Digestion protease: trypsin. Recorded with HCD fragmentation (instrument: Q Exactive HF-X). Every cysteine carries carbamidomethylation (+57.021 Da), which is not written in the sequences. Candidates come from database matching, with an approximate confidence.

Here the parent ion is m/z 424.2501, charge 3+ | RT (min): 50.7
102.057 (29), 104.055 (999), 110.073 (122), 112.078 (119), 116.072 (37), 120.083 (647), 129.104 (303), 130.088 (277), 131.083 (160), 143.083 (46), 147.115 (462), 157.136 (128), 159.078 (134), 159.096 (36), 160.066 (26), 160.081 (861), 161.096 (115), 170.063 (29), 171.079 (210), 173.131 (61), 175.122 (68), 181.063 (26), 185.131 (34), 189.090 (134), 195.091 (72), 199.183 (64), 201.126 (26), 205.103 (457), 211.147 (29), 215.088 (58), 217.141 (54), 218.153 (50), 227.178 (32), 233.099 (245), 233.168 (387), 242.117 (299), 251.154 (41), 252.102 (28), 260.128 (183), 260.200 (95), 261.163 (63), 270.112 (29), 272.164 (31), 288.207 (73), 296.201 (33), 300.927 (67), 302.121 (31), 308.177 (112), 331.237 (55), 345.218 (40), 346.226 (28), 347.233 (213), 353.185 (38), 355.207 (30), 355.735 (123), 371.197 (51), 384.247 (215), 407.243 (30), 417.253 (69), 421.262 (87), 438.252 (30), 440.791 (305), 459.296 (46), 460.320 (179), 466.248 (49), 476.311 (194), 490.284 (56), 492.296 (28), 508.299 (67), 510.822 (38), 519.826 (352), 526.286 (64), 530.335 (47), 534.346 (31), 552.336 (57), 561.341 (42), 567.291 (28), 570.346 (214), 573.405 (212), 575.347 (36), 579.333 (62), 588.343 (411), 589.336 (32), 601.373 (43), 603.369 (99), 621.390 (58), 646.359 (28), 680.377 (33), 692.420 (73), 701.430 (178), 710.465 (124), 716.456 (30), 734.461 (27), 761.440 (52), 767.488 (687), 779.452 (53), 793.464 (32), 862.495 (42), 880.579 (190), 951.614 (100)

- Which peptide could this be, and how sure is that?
  MTSAIGHLLSIK
Confidence in the match: confident, 99%

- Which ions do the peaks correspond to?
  {"y1": 147.12, "y2": 260.20, "y3": 347.23, "y4": 460.32, "y5": 573.41, "y6": 710.47, "y6++": 355.74, "y7": 767.49, "y7++": 384.25, "y8": 880.58, "y8++": 440.79, "y9": 951.61, "y9++": 476.31, "y10++": 519.83, "y11++": 570.35, "b2": 233.10, "y1-H2O": 129.10, "y1-NH3": 130.09, "y10-H2O++": 510.82, "y11-H2O++": 561.34, "b2-H2O": 215.09, "b3-H2O": 302.12, "a2": 205.10, "int SA-CO": 131.08, "int AI-CO": 157.14, "int SA": 159.08, "int TS-CO": 161.10, "int TS-H2O": 171.08, "int LS-CO": 173.13, "int AI": 185.13, "int TS": 189.09, "int GH": 195.09, "int LL-CO": 199.18, "int LS": 201.13, "int LL": 227.18, "int TSA-H2O": 242.12, "int HL": 251.15, "int TSA": 260.13, "int SAI": 272.16, "int IGH": 308.18, "int IGHL": 421.26, "immonium M": 104.06, "immonium H": 110.07}